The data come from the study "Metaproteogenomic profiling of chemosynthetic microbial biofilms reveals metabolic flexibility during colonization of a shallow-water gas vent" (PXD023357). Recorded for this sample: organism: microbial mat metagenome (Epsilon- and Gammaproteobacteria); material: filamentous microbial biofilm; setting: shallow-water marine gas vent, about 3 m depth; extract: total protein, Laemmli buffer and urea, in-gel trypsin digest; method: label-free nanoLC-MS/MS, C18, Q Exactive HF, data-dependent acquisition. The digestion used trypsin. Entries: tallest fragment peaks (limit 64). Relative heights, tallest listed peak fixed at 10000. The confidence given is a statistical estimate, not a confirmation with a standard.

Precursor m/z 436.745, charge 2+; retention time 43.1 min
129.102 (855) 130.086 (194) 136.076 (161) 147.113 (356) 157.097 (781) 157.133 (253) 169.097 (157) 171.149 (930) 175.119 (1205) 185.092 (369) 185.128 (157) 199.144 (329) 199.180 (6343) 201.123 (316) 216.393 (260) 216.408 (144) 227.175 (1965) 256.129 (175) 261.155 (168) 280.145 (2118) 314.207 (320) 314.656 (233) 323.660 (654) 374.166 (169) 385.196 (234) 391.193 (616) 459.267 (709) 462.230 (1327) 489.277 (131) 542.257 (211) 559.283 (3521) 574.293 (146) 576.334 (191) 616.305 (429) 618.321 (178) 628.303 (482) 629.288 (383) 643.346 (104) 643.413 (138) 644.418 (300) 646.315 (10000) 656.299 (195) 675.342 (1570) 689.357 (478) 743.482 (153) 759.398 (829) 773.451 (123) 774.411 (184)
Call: LISPASER [99%]
Molecular formula: C37H65N11O13
Monoisotopic mass: 871.4763 Da
Share of listed intensity explained: 78%
Order not shown by the fragments: S6-E7
Ion assignments: internal SP-CO at 157.097 | internal PA at 169.097 | y1 at 175.119 | internal SP at 185.092 | a2 at 199.180 | internal IS at 201.123 | b2 at 227.175 | internal SPA at 256.129 | y5^2 at 280.145 | b3 at 314.207 | y6-H2O^2 at 314.656 | y6^2 at 323.660 | y3-NH3 at 374.166 | y3 at 391.193 | y4 at 462.230 | y5-NH3 at 542.257 | y5 at 559.283 | y6-H2O at 628.303 | y6-NH3 at 629.288 | y6 at 646.315 | y7 at 759.398